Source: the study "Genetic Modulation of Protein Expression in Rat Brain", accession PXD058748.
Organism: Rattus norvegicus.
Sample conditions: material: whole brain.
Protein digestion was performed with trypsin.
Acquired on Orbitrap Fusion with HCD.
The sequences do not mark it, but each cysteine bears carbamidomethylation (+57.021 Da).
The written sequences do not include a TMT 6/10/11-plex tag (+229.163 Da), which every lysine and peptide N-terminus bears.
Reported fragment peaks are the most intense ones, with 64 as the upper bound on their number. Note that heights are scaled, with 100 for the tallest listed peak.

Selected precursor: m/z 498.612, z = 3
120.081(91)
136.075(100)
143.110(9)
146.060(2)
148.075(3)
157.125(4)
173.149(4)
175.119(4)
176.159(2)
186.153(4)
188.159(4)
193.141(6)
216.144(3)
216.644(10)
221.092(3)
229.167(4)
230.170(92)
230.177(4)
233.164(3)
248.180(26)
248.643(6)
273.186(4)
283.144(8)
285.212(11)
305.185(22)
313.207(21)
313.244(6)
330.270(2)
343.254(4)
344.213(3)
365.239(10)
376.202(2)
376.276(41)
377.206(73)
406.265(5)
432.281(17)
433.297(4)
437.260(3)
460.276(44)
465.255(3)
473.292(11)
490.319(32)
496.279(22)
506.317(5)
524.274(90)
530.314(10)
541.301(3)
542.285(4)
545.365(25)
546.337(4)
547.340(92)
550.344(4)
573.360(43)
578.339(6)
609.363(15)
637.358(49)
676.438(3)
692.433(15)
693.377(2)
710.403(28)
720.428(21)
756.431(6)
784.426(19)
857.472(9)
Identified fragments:
- immonium F, 120.08
- immonium Y, 136.08
- internal-YG, 221.09
- tag ion, 230.17
- y1, 376.28
- b1, 377.21
- b2-64, 460.28
- y2-17, 473.29
- y2, 490.32
- a2, 496.28
- b2, 524.27
- y3-17, 530.31
- y3, 547.34
- b3-64, 573.36
- a3, 609.36
- b3, 637.36
- y4-17, 693.38
- y4, 710.40
- b4-64, 720.43
- a4, 756.43
- b4, 784.43
- y5, 857.47
Possible sequences:
* M(ox)FIFYGNK 95%
Mods: oxidation on M1
Calculated mass: 1492.8154 Da
Intensity explained: 75%
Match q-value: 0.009
Neutral mass: 1492.814 Da
Order not shown by the fragments: none